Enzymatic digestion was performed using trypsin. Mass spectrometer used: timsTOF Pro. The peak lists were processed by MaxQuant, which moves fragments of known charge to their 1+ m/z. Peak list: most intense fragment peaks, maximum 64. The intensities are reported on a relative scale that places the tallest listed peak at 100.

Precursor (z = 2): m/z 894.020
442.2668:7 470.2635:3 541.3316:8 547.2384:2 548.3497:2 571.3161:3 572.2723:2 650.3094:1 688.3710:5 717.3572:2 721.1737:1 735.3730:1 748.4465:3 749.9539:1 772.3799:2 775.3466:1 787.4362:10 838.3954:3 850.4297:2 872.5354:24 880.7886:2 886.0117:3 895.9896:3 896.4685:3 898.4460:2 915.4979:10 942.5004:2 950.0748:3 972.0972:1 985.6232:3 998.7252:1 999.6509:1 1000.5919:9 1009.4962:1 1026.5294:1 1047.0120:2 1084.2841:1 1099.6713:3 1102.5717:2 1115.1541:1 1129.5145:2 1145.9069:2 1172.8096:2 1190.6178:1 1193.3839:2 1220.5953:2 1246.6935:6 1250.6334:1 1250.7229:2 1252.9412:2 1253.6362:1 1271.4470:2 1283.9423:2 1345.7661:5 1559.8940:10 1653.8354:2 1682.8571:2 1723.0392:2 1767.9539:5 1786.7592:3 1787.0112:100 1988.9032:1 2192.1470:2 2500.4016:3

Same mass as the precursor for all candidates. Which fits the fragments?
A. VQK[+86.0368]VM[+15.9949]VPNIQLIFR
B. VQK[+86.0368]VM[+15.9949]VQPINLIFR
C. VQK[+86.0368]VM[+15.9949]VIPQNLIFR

The answer is B. b and y ions matched to peaks: 10 for A, 12 for B and 10 for C.

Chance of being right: 90%
Fragment assignments: y7 at 872.5354 | b6 at 787.4362 | y12 at 1559.8940 | b7 at 915.4979 | y8 at 1000.5919 | b4 at 541.3316 | b3 at 442.2668 | y10 at 1246.6935 | b5 at 688.3710 | y11 at 1345.7661 | y9 at 1099.6713 | y4 at 548.3497